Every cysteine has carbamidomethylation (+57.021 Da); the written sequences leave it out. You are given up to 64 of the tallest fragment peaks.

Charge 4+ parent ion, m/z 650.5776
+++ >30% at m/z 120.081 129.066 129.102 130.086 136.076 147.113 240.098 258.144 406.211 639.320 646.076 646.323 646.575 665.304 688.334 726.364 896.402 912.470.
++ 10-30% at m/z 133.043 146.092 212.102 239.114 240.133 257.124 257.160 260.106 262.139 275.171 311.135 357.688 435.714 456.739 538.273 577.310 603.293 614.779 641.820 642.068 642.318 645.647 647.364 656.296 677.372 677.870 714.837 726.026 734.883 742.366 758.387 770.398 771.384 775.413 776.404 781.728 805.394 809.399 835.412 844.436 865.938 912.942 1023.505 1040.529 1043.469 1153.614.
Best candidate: QQAARTPCFADTVLQHQQIMQK
Estimated probability: 99%
Calculated monoisotopic mass: 2598.2795 Da
Precursor mass error: +0.7 ppm
Cleavages seen: 11 of 21
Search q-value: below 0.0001
Precursor neutral mass: 2598.281 Da
Stretches of unproven order: A3-F9, T12-V13, Q17-I19
Peak identities:
  120.08 F immonium
  646.32 p-NH3 4+
  129.10 y1-H2O
  646.58 p-NH3 4+ M+1
  240.10 b2-NH3
  147.11 y1
  912.47 y7
  665.30 b12-H2O 2+
  896.40 b8-NH3
  130.09 y1-NH3
  639.32 b6-NH3
  258.14 y2-NH3
  646.08 p-H2O 4+
  726.36 y12-NH3 2+
  406.21 y3
  714.84 b13-H2O 2+
  775.41 y6
  614.78 b11-H2O 2+
  311.14 b3-NH3
  770.40 y13 2+
  456.74 y7 2+
  1153.61 y9
  734.88 y12 2+
  577.31 y9 2+
  1040.53 y8
  771.38 b14-H2O 2+
  781.73 y20 3+
  758.39 y6-NH3
  257.16 y2-H2O
  275.17 y2
  835.41 b15-H2O 2+
  677.87 y11 2+ M+1
  538.27 b5-NH3
  677.37 y11 2+
  1023.51 y8-NH3
  260.11 int. MQ
  912.94 b16 2+
  239.11 b2-H2O
  1043.47 b9-NH3
  257.12 b2
  133.04 C(cam) immonium

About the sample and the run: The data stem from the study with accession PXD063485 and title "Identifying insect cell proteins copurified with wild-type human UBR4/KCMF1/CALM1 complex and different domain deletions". This one is from Trichoplusia ni. Sample details: strain: High Five cells; material: purified recombinant human UBR4/KCMF1/CALM1 complex with copurified insect proteins; extract: HisTrap affinity and size-exclusion purification. The proteins were cleaved with trypsin. Mass spectrometer Orbitrap Exploris 480, fragmentation HCD.